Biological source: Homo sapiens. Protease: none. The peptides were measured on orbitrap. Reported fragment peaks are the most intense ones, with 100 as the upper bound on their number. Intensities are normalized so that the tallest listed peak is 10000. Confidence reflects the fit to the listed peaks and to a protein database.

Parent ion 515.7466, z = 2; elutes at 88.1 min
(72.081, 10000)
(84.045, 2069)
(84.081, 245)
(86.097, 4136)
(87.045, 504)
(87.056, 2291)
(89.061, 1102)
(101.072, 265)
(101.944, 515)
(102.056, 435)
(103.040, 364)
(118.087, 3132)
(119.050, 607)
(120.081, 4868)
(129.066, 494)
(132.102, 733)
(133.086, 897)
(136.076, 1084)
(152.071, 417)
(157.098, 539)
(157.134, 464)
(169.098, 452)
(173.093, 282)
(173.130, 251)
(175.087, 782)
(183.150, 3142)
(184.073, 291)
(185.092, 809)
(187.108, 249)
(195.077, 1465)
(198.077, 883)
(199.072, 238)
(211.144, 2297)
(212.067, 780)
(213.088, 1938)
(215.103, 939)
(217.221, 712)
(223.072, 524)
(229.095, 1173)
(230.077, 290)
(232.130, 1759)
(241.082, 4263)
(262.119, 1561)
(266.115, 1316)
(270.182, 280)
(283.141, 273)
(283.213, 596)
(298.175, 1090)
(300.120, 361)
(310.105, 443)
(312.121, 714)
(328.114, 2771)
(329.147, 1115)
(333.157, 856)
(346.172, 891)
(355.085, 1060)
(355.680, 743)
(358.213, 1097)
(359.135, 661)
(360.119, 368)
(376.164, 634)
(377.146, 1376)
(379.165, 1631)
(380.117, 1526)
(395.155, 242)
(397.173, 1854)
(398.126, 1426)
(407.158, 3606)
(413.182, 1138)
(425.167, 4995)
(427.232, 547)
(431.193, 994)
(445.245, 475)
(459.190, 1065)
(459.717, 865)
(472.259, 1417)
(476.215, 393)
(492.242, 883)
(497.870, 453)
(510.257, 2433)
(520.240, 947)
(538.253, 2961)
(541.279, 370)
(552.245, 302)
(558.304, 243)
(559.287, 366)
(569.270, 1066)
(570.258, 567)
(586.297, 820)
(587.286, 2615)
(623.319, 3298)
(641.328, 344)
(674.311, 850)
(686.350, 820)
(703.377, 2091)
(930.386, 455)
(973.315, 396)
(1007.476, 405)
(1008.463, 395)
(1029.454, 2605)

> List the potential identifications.
[Gln->pyro-Glu]-QESPLFNNV
Reliability: high
Runners-up: none found

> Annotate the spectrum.
72.081  immonium V
84.045  a1
86.097  immonium L/I
87.056  immonium N
101.072  immonium Q
102.056  immonium E
118.087  y1
120.081  immonium F
157.098  SP-CO internal
183.150  PL-CO internal
185.092  SP internal
211.144  PL internal
213.088  a2
215.103  y2-NH3
223.072  b2-H2O
229.095  NN internal
232.130  y2
241.082  b2
262.119  FN internal
298.175  SPL internal
300.120  a3
310.105  b3-H2O
328.114  b3
329.147  y3-NH3
346.172  y3
358.213  PLF internal
376.164  FNN internal
397.173  a4
407.158  b4-H2O
425.167  b4
445.245  SPLF internal
472.259  PLFN internal
476.215  y4-NH3
510.257  a5
520.240  b5-H2O
538.253  b5
586.297  PLFNN internal
686.350  y6-NH3
703.377  y6

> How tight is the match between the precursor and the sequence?
Calculation gives m/z 515.7456, hence an error of +1.9 ppm.

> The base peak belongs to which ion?
It is immonium V at m/z 72.081: the immonium ion of valine.

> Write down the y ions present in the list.
y1, y2, y3 and y6.